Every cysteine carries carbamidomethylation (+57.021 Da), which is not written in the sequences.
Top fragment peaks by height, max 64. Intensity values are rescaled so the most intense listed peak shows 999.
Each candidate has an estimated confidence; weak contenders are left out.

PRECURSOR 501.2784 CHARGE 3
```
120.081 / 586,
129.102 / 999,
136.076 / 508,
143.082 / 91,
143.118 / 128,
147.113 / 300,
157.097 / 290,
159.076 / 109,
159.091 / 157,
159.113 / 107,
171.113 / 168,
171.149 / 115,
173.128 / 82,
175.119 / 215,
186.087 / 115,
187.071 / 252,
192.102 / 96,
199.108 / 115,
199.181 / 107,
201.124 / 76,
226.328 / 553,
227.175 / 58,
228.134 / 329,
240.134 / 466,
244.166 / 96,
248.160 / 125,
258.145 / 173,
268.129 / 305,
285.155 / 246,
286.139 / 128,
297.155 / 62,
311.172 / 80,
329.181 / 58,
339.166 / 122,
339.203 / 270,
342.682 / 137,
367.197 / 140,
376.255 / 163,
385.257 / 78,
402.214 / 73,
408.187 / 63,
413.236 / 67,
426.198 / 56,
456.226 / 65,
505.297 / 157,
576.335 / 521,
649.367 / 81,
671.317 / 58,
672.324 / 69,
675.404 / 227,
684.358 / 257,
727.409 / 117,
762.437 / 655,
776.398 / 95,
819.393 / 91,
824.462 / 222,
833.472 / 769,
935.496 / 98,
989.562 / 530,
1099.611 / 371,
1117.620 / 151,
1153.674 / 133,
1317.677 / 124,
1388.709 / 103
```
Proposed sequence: EGVVQGVASVAEKTK (confidence 99%)
Modifications: none | Error: -0.9 ppm | Matched intensity: 51% | Backbone bonds with an ion: 12 of 14 | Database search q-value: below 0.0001 | Protein's organism: Rattus norvegicus | Neutral mass: 1500.813 Da | Residues whose order the peaks leave open: E1-G2, G6-V7
Fragment assignments:
129.102 → y1-H2O
147.113 → y1
159.076 → a2
187.071 → b2
228.134 → internal GVA
248.160 → y2
258.145 → a3
268.129 → b3-H2O
285.155 → internal VQG
286.139 → b3
311.172 → internal AEK-H2O
329.181 → internal AEK
367.197 → b4-H2O
376.255 → y3
505.297 → y4
576.335 → y5
675.404 → y6
762.437 → y7
833.472 → y8
989.562 → y10
1099.611 → y11-H2O
1117.620 → y11

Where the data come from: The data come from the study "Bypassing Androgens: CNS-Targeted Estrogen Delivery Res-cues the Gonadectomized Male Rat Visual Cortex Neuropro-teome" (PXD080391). Taxonomy: Rattus norvegicus. Conditions of this sample: strain: Brown Norway; material: visual cortex; treatment: orchiectomy. Proteins were cut into peptides with trypsin. Measured on Orbitrap Exploris 480.